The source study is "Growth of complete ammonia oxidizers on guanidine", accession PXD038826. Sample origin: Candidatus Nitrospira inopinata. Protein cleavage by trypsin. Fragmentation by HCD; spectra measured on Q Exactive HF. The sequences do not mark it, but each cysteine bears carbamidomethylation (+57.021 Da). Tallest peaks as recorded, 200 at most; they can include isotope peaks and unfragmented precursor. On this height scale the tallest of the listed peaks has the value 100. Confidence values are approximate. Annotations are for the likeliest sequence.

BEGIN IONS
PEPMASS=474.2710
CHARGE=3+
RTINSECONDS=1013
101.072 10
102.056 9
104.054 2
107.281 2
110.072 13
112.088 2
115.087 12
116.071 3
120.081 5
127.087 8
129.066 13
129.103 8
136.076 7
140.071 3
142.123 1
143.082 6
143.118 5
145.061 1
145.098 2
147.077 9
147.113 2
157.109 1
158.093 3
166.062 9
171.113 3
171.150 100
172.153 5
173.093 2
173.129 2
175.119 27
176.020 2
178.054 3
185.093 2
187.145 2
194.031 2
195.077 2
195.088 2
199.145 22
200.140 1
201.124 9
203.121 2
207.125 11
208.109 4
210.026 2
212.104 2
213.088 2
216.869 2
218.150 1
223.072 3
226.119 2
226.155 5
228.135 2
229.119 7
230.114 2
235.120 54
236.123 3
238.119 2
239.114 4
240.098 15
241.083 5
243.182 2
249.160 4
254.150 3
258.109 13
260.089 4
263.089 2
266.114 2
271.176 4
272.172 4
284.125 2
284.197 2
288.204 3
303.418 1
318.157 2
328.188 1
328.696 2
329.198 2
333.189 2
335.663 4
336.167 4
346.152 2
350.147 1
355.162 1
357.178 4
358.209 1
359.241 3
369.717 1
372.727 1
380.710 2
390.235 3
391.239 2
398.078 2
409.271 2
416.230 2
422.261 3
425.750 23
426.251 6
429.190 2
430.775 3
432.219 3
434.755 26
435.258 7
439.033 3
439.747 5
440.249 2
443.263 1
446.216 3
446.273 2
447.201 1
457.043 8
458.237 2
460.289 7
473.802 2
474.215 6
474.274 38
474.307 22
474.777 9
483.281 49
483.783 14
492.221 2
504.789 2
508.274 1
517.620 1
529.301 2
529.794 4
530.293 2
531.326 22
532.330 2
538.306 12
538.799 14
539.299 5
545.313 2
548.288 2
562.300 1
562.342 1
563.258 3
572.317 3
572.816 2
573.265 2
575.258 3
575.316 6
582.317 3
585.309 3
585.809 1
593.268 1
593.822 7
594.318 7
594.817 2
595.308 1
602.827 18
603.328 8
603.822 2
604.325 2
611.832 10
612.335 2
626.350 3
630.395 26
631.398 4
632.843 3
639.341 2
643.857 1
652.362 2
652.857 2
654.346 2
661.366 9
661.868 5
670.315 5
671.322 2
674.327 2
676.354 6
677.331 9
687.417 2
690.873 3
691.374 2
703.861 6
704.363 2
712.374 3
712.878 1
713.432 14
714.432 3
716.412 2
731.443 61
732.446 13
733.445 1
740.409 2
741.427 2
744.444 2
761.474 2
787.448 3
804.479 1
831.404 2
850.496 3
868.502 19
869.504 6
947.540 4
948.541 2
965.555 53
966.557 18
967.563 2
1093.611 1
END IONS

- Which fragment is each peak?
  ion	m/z
a2	171.15
y7	731.44
internal-PH	235.12
y9	965.56
y9++	483.28
y1	175.12
y6	630.40
y8++	434.76
y8-H2O++	425.75
y5	531.33
b2	199.15
y8	868.50
y9 isotope	966.56
y11-H2O++	602.83
internal-EQ-H2O	240.10
y10-NH3++	538.80
y7-H2O	713.43
y9++ isotope	483.78
y7 isotope	732.45
immonium H	110.07
internal-EQ	258.11
y10-H2O++	538.31
internal-PH-CO	207.13
immonium Q	101.07
y11++	611.83
internal-TV	201.12
immonium E	102.06
y12++	661.37
y11-H2O++ isotope	603.33
y4	460.29
y8++ isotope	435.26
internal-VE	229.12
y8-H2O++ isotope	426.25
y8 isotope	869.50
y10-NH3++ isotope	539.30
y12++ isotope	661.87
a2 isotope	172.15
internal-VA-CO	143.12
y6 isotope	631.40
y9-H2O	947.54
internal-PHT	336.17
internal-HT	239.11
y2-NH3	271.18
internal-VEQ	357.18
internal-VA	171.11
internal-PH isotope	236.12
y3	359.24
y7-H2O isotope	714.43
y2	288.20
y8-H2O	850.50
y1-NH3	158.09
y12-H2O++	652.36
internal-AT	173.09
y5 isotope	532.33
y9-H2O isotope	948.54
internal-EQPH	492.22
internal-TV-CO	173.13
y11++ isotope	612.34
y9 2nd isotope	967.56
internal-EQ-CO	230.11
internal-PHT-H2O	318.16
internal-QP	226.12
internal-AT-CO	145.10
immonium R-NH3	112.09
y7 2nd isotope	733.45
y10	1093.61
internal-EQP	355.16
b3	328.19
y1-H2O	157.11
y4-NH3	443.26

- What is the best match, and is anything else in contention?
  VVEQPHTVATAIR
Reliability: 99%

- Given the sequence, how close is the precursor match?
  The mass error is +5.5 ppm, as the calculated m/z is 474.2684.

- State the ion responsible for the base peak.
  Ion a2 is the peak at m/z 171.150: the first 2 residues (VV), charge 1+, minus CO.

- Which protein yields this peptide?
  Threonine synthase (thrC, A0A0S4KR17), residues 234 to 246.